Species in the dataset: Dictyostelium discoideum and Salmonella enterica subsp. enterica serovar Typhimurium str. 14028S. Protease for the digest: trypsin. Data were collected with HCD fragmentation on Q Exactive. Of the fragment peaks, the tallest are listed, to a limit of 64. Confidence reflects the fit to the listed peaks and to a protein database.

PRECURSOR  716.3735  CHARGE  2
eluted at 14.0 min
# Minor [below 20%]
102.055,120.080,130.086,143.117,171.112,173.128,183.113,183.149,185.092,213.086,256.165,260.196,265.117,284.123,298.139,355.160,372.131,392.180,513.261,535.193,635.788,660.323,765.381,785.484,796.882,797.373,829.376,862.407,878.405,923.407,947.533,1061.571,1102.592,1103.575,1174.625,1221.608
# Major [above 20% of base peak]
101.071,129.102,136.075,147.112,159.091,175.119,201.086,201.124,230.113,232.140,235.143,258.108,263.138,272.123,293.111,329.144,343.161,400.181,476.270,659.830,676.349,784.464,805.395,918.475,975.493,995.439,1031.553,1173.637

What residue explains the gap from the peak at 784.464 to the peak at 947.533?
They sit 163.069 apart, and that matches tyrosine (Y) (residue mass 163.063).

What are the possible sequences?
{"LPC(cam)NYPLLTGQR": "firm, 99%"}

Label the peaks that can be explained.
- Q immonium, 101.071
- Y immonium, 136.075
- y1, 175.119
- a2, 183.149
- y11++, 659.830
- y7, 784.464
- y8, 947.533
- y9, 1061.571
- y10, 1221.608

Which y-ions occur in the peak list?
y1, y7, y8, y9, y10 and y11.